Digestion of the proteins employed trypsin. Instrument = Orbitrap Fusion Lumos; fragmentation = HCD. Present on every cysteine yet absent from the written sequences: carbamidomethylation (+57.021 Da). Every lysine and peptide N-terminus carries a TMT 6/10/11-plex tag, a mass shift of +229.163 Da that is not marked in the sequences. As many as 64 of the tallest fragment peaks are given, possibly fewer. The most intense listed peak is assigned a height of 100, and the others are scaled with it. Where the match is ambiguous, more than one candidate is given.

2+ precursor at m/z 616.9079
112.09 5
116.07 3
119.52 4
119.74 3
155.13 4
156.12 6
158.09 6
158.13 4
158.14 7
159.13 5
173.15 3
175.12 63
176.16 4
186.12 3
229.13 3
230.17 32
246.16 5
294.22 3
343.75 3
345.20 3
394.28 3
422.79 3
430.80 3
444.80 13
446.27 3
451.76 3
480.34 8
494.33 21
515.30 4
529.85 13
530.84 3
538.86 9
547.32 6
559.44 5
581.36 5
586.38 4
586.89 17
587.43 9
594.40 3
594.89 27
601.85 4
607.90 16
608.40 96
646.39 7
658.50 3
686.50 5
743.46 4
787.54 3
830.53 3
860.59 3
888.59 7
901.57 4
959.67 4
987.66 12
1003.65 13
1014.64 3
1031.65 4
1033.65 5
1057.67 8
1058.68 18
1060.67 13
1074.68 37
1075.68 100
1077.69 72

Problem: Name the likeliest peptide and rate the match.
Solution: KVTTVAR
Reliability: almost certain, 99%
Other candidates: n/a

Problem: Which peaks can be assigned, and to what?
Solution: y1 = 175.12; y2 = 246.16; y4 = 446.27; y5 = 547.32; y6 = 646.39; b1 = 587.43; b2 = 686.50; b3 = 787.54; b4 = 888.59; b4++ = 444.80; b5 = 987.66; b5++ = 494.33; b6++ = 529.85; y1-NH3 = 158.09; y2-NH3 = 229.13; a1 = 559.44; a2 = 658.50; a4 = 860.59; a5 = 959.67; prec-H2O++ = 607.90; prec-NH3++ = 608.40; immonium R-NH3 = 112.09; whole tag = 230.17